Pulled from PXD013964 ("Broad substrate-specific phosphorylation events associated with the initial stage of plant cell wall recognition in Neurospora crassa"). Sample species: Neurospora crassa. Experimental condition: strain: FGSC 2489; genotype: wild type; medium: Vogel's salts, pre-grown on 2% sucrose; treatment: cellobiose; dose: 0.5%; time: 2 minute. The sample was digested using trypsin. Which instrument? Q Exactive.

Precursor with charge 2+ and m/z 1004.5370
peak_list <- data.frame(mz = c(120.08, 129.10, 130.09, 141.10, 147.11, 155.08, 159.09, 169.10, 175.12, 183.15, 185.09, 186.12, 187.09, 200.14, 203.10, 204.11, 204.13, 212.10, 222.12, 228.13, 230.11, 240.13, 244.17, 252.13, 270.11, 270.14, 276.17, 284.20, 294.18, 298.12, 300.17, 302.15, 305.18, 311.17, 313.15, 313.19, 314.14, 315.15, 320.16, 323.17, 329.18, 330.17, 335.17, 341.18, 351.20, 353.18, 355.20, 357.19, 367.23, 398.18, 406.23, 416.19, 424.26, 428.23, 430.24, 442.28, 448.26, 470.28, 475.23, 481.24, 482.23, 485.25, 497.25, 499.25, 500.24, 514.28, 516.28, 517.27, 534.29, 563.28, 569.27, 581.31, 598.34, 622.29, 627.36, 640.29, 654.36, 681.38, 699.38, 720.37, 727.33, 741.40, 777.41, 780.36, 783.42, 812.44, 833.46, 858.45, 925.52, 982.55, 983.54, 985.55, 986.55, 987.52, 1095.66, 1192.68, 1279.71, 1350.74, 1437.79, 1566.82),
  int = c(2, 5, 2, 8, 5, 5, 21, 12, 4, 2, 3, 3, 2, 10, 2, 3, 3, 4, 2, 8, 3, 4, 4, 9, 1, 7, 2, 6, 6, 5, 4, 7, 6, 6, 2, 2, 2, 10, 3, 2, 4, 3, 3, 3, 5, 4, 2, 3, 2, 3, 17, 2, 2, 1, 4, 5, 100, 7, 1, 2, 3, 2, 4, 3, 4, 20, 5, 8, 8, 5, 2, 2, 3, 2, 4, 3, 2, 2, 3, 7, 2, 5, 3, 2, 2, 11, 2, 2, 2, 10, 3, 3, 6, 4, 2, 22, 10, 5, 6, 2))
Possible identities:
1. APATTESASPIGIANLPNQR	90%
PTMs: none
Monoisotopic mass: 2007.0385 Da
Precursor error: +10.4 ppm
Matched intensity: 30%
Backbone bonds with an ion: 15 of 19
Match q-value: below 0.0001
Source protein: Cell division control protein 12 (NCU03795, Q1K7H5)
Protein positions: 2-21
Taxon: Neurospora crassa
Residues whose order the peaks leave open: A1-P2, P10-I11, P17-Q19
Peak identities: 175.12 is y1 | 514.28 is y4 | 627.36 is y5 | 741.40 is y6 | 812.44 is y7 | 925.52 is y8 | 982.55 is y9 | 1192.68 is y11 | 1279.71 is y12 | 1350.74 is y13 | 1437.79 is y14 | 1566.82 is y15 | 169.10 is b2 | 240.13 is b3 | 341.18 is b4 | 497.25 is y4-NH3 | 222.12 is b3-H2O | 323.17 is b4-H2O | 640.29 is b7-H2O | 141.10 is a2 | 313.19 is a4 | 252.13 is PAT-H2O internal | 270.14 is PAT internal | 284.20 is IGI internal | 355.20 is SPIG internal | 500.24 is PATTE internal